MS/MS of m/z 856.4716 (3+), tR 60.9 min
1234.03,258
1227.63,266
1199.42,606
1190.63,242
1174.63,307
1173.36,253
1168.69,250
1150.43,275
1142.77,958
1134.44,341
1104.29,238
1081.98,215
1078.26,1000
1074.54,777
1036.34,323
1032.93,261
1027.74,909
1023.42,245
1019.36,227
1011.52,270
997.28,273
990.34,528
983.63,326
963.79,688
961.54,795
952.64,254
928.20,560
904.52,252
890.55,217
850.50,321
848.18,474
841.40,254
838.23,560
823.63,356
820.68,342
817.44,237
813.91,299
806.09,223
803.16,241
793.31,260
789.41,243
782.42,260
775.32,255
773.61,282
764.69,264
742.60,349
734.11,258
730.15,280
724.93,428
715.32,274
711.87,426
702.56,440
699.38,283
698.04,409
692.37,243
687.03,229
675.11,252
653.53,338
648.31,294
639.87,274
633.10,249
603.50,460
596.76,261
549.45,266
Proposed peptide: AVLETQAGQLRQVVLGSDVPTMVR
Assignment confidence: 0.99
Mods: none | Elemental formula: C110H191N33O35S | Mass error: +1.1 ppm | Share of listed intensity explained: 38% | Bonds covered: 15 of 23 | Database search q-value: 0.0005 | Observed mass: 2566.393 Da
Identified fragments:
m/z 603.50: y5
m/z 702.56: y6
m/z 817.44: y7
m/z 904.52: y8
m/z 961.54: y9
m/z 1074.54: y10
m/z 928.20: y17++
m/z 963.79: y18++
m/z 1027.74: y19++
m/z 1078.26: y20++
m/z 1142.77: y21++
m/z 1199.42: y22++
m/z 1011.52: b10
m/z 648.31: b12++
m/z 698.04: b13++

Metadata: The sample was taken from Pogona vitticeps. Proteins were subjected to digestion with trypsin. Mass spectrometer used: Orbitrap Fusion Lumos. Low-resolution MS/MS; allow 0.5 m/z on fragment masses.